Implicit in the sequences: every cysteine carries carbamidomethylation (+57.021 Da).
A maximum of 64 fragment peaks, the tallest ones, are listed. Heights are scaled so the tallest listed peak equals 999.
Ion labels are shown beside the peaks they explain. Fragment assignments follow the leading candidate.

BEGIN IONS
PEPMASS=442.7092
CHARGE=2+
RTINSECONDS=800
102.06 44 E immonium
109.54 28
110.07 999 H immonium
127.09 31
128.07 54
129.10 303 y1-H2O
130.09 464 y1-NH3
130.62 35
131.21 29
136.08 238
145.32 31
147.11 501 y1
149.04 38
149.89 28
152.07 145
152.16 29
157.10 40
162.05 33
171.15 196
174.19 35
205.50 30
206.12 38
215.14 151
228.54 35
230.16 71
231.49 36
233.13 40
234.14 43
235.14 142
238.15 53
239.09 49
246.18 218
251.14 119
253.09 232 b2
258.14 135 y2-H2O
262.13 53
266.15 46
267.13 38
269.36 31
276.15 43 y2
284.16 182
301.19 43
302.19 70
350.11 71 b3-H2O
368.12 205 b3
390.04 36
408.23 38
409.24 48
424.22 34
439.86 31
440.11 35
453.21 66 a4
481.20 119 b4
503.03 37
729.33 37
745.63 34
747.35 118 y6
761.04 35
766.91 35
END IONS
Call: HDDIQEK
Estimated confidence: 99%
Also possible: none
Precursor mass error: +0.3 ppm
Backbone bonds with an ion: 6 of 6
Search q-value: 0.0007
Residues whose order the peaks leave open: none

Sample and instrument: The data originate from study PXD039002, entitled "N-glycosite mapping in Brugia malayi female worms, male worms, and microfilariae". The biological material was derived from Brugia malayi. Recorded for this sample: material: whole worms; time: adult female; treatment: PNGase F deglycosylation in 18O water; extract: total tryptic peptides (no enrichment). Proteolytic enzyme: trypsin. For these measurements the instrument was Q Exactive and fragmentation was done by HCD.